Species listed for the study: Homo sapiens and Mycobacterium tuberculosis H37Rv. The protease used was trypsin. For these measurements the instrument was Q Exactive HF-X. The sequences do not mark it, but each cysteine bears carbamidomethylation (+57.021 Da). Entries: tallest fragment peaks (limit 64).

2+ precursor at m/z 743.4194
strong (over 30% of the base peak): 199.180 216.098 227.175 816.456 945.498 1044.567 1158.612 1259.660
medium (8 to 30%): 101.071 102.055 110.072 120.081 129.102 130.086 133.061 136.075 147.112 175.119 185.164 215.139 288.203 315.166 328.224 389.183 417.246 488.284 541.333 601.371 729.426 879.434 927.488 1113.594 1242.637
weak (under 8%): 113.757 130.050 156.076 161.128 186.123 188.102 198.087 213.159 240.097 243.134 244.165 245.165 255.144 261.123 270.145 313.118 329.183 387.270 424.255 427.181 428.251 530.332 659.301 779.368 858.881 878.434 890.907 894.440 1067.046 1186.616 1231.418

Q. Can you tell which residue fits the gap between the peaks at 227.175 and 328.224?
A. Subtraction gives 101.049, which matches the residue mass of threonine (T) (101.048).

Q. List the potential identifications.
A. {"LITNVESQLAEIR": 0.99}

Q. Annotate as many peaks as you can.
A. 101.071: imm(Q) | 102.055: imm(E) | 175.119: y1 | 188.102: internal-TN-28 | 198.087: internal-TN-18 | 199.180: a2 | 215.139: internal-IT | 216.098: internal-TN | 227.175: b2 | 243.134: internal-EI | 288.203: y2 | 315.166: internal-TNV | 328.224: b3 | 329.183: internal-ITN | 417.246: y3 | 424.255: b4-18 | 428.251: internal-ITNV | 488.284: y4 | 541.333: b5 | 601.371: y5 | 729.426: y6 | 816.456: y7 | 927.488: y8-18 | 945.498: y8 | 1044.567: y9 | 1158.612: y10 | 1242.637: y11-17 | 1259.660: y11

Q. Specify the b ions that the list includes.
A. b2, b3 and b5.